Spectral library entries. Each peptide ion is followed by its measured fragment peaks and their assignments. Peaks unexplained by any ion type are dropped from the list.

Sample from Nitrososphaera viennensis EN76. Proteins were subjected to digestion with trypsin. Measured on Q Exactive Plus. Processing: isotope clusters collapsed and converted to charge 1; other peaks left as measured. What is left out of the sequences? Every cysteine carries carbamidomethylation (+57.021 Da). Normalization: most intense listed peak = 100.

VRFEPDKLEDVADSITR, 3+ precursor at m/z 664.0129
peak(175.119, 18.4) y1
peak(239.150, 14.8) b2-NH3
peak(243.134, 7.8) int. LE
peak(245.077, 4.8) int. ED
peak(256.176, 8.8) b2
peak(341.183, 12.3) int. PDK
peak(358.162, 10.7) int. LED
peak(476.283, 63.6) y4
peak(532.288, 81.7) b4
peak(591.309, 39.5) y5
peak(662.346, 98.6) y6
peak(744.367, 94.4) b6
peak(761.408, 82.5) y7
peak(872.463, 49.9) b7
peak(876.443, 79.1) y8
peak(957.553, 10.9) a8
peak(967.535, 38.2) b8-H2O
peak(985.547, 31.7) b8
peak(1005.483, 100.0) y9
peak(1114.580, 25.0) b9
peak(1118.576, 18.2) y10
peak(1229.622, 39.3) b10
peak(1300.694, 14.3) a11
peak(1328.694, 6.5) b11
ID confidence: 0.99

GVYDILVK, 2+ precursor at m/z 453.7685
peak(72.082, 22.6) immonium V
peak(84.081, 4.5) immonium K-NH3
peak(86.097, 46.7) immonium L/I
peak(129.102, 100.0) a2
peak(130.086, 2.4) y1-NH3
peak(136.076, 21.5) immonium Y
peak(147.113, 4.1) y1
peak(157.097, 15.1) b2
peak(229.118, 1.9) int. DI
peak(246.181, 5.8) y2
peak(279.096, 3.6) int. YD
peak(359.268, 2.3) y3
peak(392.181, 11.5) int. YDI
peak(472.347, 3.6) y4
peak(505.264, 6.1) int. YDIL
peak(587.376, 3.4) y5
peak(750.444, 13.9) y6
ID confidence: 0.99

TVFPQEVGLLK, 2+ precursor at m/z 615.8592
peak(86.097, 17.4) immonium L/I
peak(101.071, 5.3) immonium Q
peak(120.081, 41.1) immonium F
peak(129.102, 11.6) y1-H2O
peak(130.086, 3.9) y1-NH3
peak(147.113, 10.4) y1
peak(173.128, 86.5) a2
peak(198.123, 2.0) int. PQ-CO
peak(201.123, 69.7) b2
peak(217.133, 6.1) int. FP-CO
peak(226.118, 7.8) int. PQ
peak(245.128, 2.9) int. FP
peak(260.197, 4.7) y2
peak(348.192, 4.5) b3
peak(355.162, 7.9) int. PQE
peak(430.303, 7.5) y4
peak(433.752, 2.7) y8-NH3++
peak(454.230, 4.8) int. PQEV
peak(511.249, 1.4) int. PQEVG
peak(529.370, 7.7) y5
peak(624.333, 5.9) int. PQEVGL
peak(658.414, 8.3) y6
peak(769.440, 4.3) y7-NH3
peak(786.467, 10.6) y7
peak(883.523, 100.0) y8
peak(1030.592, 33.1) y9
ID confidence: 0.99

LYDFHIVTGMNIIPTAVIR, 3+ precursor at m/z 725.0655
peak(175.119, 5.1) y1
peak(246.090, 1.2) int. MN
peak(249.160, 3.2) a2
peak(328.709, 4.2) y6++
peak(513.242, 1.1) int. DFHI
peak(559.355, 3.3) y5
peak(639.389, 2.7) y6-NH3
peak(656.409, 100.0) y6
peak(676.312, 4.9) b5
peak(769.493, 16.7) y7
peak(789.397, 7.9) b6
peak(888.463, 8.7) b7
peak(989.520, 1.9) b8
peak(1177.576, 2.4) b10
peak(1291.607, 23.3) b11
peak(1404.697, 5.3) b12
ID confidence: 0.99

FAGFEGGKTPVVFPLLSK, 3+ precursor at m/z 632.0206
peak(147.113, 4.0) y1
peak(169.133, 10.9) int. PV-CO
peak(177.102, 18.6) int. GF-CO
peak(183.149, 4.3) int. PL-CO
peak(186.124, 7.3) int. GK
peak(191.118, 100.0) a2
peak(197.128, 9.0) int. PV
peak(205.097, 8.6) int. GF
peak(211.144, 13.9) int. PL
peak(219.113, 46.8) b2
peak(234.145, 28.1) y2
peak(276.135, 38.9) b3
peak(296.195, 4.0) int. PVV
peak(298.174, 2.9) int. TPV
peak(324.228, 4.8) int. PLL
peak(344.193, 6.7) int. GGKT
peak(347.230, 16.1) y3
peak(557.365, 75.1) y5
peak(704.435, 45.1) y6
peak(803.498, 29.3) y7
peak(838.470, 11.2) y16++
peak(873.995, 2.6) y17++
peak(999.627, 63.5) y9
ID confidence: 0.99

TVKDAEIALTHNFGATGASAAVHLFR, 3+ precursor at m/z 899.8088
peak(201.123, 30.3) b2
peak(244.130, 10.6) int. KD
peak(444.247, 23.5) b4
peak(515.287, 15.9) b5
peak(572.334, 42.6) y4
peak(644.328, 16.9) b6
peak(742.427, 40.7) y6
peak(813.473, 21.8) y7
peak(828.433, 24.5) b8
peak(971.529, 50.0) y9
peak(1129.612, 99.4) y11
peak(1185.105, 29.9) y23++
peak(1200.646, 18.0) y12
peak(1257.664, 100.0) y13
peak(1293.677, 35.4) b12
peak(1404.740, 61.3) y14
peak(1518.786, 34.2) y15
peak(1655.836, 12.0) y16
peak(1756.899, 16.0) y17
peak(2254.176, 47.4) y22
peak(2497.281, 99.1) y24
ID confidence: 0.99